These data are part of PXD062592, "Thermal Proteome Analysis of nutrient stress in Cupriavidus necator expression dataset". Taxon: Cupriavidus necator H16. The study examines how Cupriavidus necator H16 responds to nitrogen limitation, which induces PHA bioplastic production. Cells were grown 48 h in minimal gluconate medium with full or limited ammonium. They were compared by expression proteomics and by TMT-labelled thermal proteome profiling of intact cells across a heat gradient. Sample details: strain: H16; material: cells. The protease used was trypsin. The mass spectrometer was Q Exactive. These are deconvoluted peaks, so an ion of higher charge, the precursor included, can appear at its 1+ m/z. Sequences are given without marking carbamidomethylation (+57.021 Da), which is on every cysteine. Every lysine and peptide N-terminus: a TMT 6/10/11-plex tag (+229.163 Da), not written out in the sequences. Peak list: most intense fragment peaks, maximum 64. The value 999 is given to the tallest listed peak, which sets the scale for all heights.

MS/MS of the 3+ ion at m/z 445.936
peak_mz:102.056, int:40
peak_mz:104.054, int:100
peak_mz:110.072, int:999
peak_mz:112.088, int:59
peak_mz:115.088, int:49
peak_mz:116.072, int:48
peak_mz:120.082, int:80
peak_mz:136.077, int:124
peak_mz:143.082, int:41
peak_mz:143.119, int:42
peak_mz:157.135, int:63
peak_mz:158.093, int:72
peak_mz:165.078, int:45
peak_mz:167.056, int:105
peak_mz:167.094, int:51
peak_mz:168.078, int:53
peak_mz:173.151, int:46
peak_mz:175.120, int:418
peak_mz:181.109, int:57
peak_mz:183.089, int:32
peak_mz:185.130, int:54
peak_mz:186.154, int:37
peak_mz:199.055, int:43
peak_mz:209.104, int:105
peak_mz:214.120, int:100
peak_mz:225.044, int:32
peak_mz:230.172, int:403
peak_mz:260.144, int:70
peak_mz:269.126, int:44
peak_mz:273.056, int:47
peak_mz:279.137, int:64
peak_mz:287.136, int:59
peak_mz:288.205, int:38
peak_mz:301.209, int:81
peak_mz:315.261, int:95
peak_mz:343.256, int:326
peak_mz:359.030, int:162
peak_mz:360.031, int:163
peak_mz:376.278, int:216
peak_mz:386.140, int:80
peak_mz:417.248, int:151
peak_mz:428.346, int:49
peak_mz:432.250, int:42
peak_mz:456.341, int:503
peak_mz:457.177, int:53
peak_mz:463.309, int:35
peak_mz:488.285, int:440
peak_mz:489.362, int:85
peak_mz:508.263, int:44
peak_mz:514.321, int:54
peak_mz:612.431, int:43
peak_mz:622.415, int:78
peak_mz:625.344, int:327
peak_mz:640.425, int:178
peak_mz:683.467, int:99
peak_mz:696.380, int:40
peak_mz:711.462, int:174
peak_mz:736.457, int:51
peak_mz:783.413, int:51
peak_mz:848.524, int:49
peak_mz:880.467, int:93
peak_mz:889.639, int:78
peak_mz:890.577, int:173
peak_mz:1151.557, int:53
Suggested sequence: LLPSAHAIER
Assignment confidence: 99%
Alternatives: none
Modified residues: only the fixed ones
Molecular formula: C57[13C]4H103N16[15N]O16
Bond coverage: 8 of 9
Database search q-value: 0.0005
Order not fixed by the main ion series: I8-E9
Peaks accounted for:
* 110.07 = immonium H
* 456.34 = b2
* 488.29 = y4
* 175.12 = y1
* 230.17 = whole tag
* 625.34 = y5
* 343.26 = b1
* 640.43 = b4
* 711.46 = b5
* 417.25 = y3
* 209.10 = internal-AH
* 683.47 = a5
* 315.26 = a1
* 880.47 = y8
* 622.42 = b4-H2O
* 158.09 = y1-NH3
* 157.14 = internal-AI-CO
* 287.14 = y2-NH3
* 112.09 = immonium R-NH3
* 181.11 = internal-AH-CO
* 185.13 = internal-AI
* 783.41 = y7
* 428.35 = a2
* 848.52 = b6
* 612.43 = a4
* 102.06 = immonium E
* 696.38 = y6